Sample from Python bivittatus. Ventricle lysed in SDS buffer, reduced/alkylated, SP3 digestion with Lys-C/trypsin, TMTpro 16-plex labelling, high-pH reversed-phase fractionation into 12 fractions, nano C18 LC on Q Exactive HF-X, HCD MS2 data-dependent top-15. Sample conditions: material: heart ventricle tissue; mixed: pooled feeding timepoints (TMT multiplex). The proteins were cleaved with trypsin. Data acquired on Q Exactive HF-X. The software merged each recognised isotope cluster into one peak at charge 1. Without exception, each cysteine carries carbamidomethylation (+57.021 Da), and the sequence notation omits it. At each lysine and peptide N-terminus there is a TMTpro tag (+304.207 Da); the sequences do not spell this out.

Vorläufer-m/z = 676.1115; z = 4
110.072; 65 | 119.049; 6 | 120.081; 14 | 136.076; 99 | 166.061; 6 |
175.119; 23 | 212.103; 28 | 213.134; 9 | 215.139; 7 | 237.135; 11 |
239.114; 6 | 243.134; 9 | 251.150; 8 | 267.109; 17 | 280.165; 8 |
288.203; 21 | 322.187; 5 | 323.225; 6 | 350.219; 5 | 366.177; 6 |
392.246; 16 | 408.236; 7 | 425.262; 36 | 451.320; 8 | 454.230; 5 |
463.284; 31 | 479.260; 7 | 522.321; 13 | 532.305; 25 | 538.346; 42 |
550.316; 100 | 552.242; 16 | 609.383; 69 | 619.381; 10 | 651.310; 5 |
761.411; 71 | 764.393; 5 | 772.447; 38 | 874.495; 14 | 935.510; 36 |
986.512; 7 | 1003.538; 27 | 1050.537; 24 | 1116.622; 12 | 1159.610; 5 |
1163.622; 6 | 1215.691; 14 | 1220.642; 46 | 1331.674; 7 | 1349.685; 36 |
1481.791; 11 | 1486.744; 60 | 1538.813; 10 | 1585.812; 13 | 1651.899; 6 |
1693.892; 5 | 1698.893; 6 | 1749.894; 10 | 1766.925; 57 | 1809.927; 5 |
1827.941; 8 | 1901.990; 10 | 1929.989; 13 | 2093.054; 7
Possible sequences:
1) SASPNIEIVHEGLDYYALHIR: very high
Mods: only the fixed ones | Molecular formula: C116[13C]7H190N30[15N]2O36 | Calculated mass: 2700.4196 Da | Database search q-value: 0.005 | Protein: Titin (TTN, A0A9F5I8Y1) | Position in protein: 31130-31150 | Protein's organism: Python bivittatus | Precursor neutral mass: 2700.417 Da | Termini: one end was not made by the enzyme
Peak assignments: [(550.316, "b3"), (136.076, "Y immonium"), (761.411, "b5"), (609.383, "y5"), (110.072, "H immonium"), (1486.744, "y12"), (1766.925, "b14"), (1220.642, "y10"), (538.346, "y4"), (772.447, "y6"), (1349.685, "y11"), (425.262, "y3"), (935.510, "y7"), (463.284, "b2"), (212.103, "PN internal"), (1003.538, "b7"), (532.305, "b3-H2O"), (1050.537, "y8"), (175.119, "y1"), (288.203, "y2"), (267.109, "HE internal"), (392.246, "b1"), (874.495, "b6"), (1215.691, "b9"), (1929.989, "b15"), (522.321, "a3"), (1585.812, "y13"), (1116.622, "b8"), (237.135, "VH internal"), (1481.791, "b11"), (1538.813, "b12"), (1749.894, "b14-NH3"), (1901.990, "a15"), (243.134, "IE internal"), (213.134, "y3++"), (251.150, "LH internal"), (1827.941, "y15"), (986.512, "b7-NH3"), (2093.054, "b16"), (479.260, "EIVH internal"), (408.236, "y3-NH3"), (215.139, "IE-CO internal"), (1331.674, "y11-H2O"), (1651.899, "b13"), (1163.622, "y9"), (1698.893, "y14"), (366.177, "VHE internal"), (239.114, "HE-CO internal"), (322.187, "ALH internal"), (454.230, "PNIE internal"), (1809.927, "y15-H2O"), (350.219, "IVH internal")]